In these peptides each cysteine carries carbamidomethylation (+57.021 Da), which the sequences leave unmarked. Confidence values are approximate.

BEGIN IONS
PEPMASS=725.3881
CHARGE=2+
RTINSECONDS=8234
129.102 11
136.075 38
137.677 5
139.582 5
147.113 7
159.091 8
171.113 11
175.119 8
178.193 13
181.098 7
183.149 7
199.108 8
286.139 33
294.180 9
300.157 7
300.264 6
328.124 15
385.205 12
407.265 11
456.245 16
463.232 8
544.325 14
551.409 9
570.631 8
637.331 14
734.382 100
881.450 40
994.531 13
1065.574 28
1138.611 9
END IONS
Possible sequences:
#1 GDLVAIFPPVLHGD (0.99)
Formula: C68H104N16O19; Calculated mass: 1448.7664 Da; Error: -3.3 ppm; Intensity explained: 66%; Backbone bonds with an ion: 7 of 13; Source protein: Cytochrome P450 7B1 (CYP7B1, O75881); Position in protein: 390-403; Specificity: one end was not made by the enzyme; Residues the ladder does not order: G1-L3, P9-L11, H12-D14
Annotated peaks:
328.124  y3+ +HGD
637.331  y6+ +PVL
734.382  y7+ +P
881.450  y8+ +F
994.531  y9+ +I
1065.574  y10+ +A
286.139  b3+ +GDL
385.205  b4+ +V
456.245  b5+ +A
171.113  int VA
294.180  int PPV
407.265  int PPVL
544.325  int PPVLH

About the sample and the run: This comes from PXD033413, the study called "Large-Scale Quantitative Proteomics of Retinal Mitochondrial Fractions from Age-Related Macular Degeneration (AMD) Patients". Material from Homo sapiens was analysed. Sample details: material: retinal pigment epithelium, organelle-enriched fraction; clinical group: early AMD (Minnesota Grading System stage 2). Digestion of the proteins employed trypsin. The instrument used was Orbitrap Fusion Lumos.